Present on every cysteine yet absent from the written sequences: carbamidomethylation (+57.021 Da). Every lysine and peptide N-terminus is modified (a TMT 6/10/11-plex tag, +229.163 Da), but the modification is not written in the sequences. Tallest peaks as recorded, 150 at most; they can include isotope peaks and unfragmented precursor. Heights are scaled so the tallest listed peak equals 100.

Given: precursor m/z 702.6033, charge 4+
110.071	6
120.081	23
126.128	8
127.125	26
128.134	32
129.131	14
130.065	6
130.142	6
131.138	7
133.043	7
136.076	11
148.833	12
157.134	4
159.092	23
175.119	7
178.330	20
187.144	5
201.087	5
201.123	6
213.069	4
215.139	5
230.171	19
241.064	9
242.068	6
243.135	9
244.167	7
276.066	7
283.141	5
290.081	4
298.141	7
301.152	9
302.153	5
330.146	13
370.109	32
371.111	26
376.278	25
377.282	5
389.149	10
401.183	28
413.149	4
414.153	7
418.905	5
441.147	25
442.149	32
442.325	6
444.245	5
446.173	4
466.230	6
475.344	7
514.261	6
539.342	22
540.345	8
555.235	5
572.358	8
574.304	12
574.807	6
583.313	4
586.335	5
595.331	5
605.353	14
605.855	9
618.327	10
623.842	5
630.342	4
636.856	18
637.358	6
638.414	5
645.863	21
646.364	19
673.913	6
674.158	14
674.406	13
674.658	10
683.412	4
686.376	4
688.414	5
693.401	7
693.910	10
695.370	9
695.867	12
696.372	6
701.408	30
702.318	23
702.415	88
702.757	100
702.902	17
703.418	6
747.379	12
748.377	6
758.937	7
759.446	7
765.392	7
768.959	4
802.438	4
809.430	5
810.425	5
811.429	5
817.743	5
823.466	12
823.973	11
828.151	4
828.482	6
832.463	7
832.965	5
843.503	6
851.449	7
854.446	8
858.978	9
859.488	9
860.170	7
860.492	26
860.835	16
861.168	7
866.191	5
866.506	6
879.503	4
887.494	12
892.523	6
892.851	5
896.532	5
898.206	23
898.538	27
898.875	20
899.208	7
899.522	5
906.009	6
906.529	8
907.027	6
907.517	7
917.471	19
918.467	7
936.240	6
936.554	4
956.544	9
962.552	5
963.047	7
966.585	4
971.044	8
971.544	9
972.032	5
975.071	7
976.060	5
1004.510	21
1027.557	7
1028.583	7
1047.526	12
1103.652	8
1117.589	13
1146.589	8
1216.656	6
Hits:
  TLQEWCVGCEVVLSGIEEQVSR (confidence 0.90)
Elemental formula: C117[13C]4H196N31[15N]O40S2; Share of listed intensity explained: 18%; Organism: Homo sapiens; Neutral mass: 2806.384 Da; Stretches of unproven order: T1-Q3, E4-W5, G8-V11, G15-I16, E18-S21
Peak assignments: 126.13 [tag reporter], 127.13 [tag reporter], 128.13 [tag reporter], 129.13 [tag reporter], 130.14 [tag reporter], 131.14 [tag reporter], 133.04 [immonium C(cam)], 159.09 [immonium W], 175.12 [y_1], 230.17 [whole tag], 301.15 [y_5-NH3^2], 572.36 [b_3], 618.33 [y_5], 747.38 [y_6], 748.38 [y_6 13C], 859.49 [a_5], 887.49 [b_5], 917.47 [y_8], 918.47 [y_8 13C], 1004.51 [y_9], 1047.53 [b_6], 1117.59 [y_10], 1146.59 [b_7], 1216.66 [y_11]

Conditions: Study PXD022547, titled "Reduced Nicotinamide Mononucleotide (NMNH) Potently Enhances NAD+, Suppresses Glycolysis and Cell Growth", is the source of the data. Source species: Homo sapiens. Experimental condition: material: cultured cells. The protease used was trypsin. Setup: Orbitrap Fusion Lumos, HCD.